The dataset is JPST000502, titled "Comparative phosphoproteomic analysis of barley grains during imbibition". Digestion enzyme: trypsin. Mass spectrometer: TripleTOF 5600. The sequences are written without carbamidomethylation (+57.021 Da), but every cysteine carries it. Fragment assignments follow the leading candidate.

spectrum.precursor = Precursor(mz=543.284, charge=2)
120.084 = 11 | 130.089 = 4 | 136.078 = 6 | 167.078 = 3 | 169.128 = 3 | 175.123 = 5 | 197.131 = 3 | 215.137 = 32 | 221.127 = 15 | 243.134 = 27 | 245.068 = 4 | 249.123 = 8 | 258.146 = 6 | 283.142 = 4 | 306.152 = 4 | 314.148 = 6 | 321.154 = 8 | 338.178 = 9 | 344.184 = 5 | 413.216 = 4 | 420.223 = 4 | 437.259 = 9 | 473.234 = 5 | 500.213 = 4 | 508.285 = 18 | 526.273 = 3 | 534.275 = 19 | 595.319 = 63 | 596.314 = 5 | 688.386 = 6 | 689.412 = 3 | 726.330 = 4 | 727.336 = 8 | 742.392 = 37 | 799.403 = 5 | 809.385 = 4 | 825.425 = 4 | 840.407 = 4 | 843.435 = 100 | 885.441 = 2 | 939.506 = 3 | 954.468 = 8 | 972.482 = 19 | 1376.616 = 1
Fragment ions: 843.435 (y_7), 595.319 (y_5), 742.392 (y_6), 215.137 (a_2), 243.134 (b_2), 972.482 (y_8), 534.275 (precursor-18^2), 508.285 (y_4), 221.127 (internal TF-28), 120.084 (imm F), 437.259 (y_3), 338.178 (y_2), 249.123 (internal TF), 321.154 (y_2-17), 954.468 (y_8-18), 258.146 (internal SAV), 136.078 (imm Y), 473.234 (b_4-18), 344.184 (b_3), 825.425 (y_7-18), 413.216 (y_7-18^2), 420.223 (y_3-17)
Ranking: {"LETFSAVYR": 0.99}
PTMs: none
Theoretical neutral mass: 1084.5553 Da
Matched intensity: 83%